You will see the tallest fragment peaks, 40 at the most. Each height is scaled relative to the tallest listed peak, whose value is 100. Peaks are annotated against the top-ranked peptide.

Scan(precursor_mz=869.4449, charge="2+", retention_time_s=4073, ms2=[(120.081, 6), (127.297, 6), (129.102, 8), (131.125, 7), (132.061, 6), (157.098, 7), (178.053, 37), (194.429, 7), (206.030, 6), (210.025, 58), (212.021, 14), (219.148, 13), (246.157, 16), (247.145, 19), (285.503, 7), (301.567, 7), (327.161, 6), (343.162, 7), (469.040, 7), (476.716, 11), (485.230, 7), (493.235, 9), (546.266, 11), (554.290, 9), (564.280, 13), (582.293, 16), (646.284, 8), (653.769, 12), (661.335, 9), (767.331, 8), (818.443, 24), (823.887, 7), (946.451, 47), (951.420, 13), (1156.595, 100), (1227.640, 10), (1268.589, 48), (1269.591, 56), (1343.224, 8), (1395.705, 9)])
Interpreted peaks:
mz,ion
564.280,y6
661.335,y7 +P
946.451,y10 +PTS
1156.595,y12 +PI
1227.640,y13 +A
1395.705,y15 +PA
343.162,b4
582.293,b7 +PAA
546.266,y6-H2O
493.235,b6-H2O
157.098,a2
Sequence: PSTGPAAPIPTSPSTSGGR (confidence 90%)
PTMs: none | Chemical formula: C73H120N22O27 | Share of listed intensity explained: 35% | Cleavages seen: 6 of 18 | Cleavage: one end was not made by the enzyme

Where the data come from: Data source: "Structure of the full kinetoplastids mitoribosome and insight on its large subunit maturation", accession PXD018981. The study's record names Leishmania tarentolae and Trypanosoma cruzi cruzi. Enzyme: trypsin. Instrument: Q Exactive.